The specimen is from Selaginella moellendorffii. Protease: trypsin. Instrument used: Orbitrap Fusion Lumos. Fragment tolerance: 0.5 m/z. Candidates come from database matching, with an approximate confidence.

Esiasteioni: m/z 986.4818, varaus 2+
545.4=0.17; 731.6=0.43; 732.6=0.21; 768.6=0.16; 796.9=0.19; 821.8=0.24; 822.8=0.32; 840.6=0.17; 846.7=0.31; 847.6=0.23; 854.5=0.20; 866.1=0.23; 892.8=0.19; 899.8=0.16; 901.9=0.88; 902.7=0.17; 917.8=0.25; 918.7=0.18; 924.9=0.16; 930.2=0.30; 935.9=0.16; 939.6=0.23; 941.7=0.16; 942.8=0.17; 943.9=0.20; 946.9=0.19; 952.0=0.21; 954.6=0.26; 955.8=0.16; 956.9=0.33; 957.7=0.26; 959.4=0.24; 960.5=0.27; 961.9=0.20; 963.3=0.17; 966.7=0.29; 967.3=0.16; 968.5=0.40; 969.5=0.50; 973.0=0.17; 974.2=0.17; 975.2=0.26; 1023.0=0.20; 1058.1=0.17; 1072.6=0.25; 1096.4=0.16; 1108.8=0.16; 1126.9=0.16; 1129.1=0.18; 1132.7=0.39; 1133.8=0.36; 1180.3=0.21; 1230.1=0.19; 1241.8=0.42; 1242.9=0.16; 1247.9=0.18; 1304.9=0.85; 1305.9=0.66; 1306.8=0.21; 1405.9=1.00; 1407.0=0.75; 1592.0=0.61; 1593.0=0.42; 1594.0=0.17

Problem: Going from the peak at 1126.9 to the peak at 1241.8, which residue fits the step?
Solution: They sit 114.9 apart, and that matches aspartate (D) (residue mass 115.0).

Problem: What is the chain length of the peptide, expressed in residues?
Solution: Peptide length = 17 residues.

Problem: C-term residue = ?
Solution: Residue: arginine (R).

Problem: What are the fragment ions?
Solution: y4 545.4 | y5 +W 731.6 | y6 +D 846.7 | y7 +A 917.8 | y9 +NT 1132.7 | y10 +D 1247.9 | y11 +G 1304.9 | y12 +T 1405.9 | y13 +W 1592.0 | y15^2 +PI 901.9 | y16^2 +G 930.2 | b8 840.6 | b9 +N 954.6 | b11 +TA 1126.9 | b12 +D 1241.8 | b11-H2O 1108.8 | y5+i 732.6 | y7+i 918.7 | b12+i 1242.9 | y11+i 1305.9 | y12+i 1407.0 | y13+i 1593.0

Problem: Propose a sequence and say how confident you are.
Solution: IGPIWTGDNTADWEQLR 0.99

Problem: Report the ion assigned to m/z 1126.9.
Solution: The peak at m/z 1126.9 is b11: the first 11 residues (IGPIWTGDNTA), charge 1+.

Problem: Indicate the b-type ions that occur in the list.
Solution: b8, b9, b11 and b12.

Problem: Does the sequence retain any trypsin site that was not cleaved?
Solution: Zero missed sites.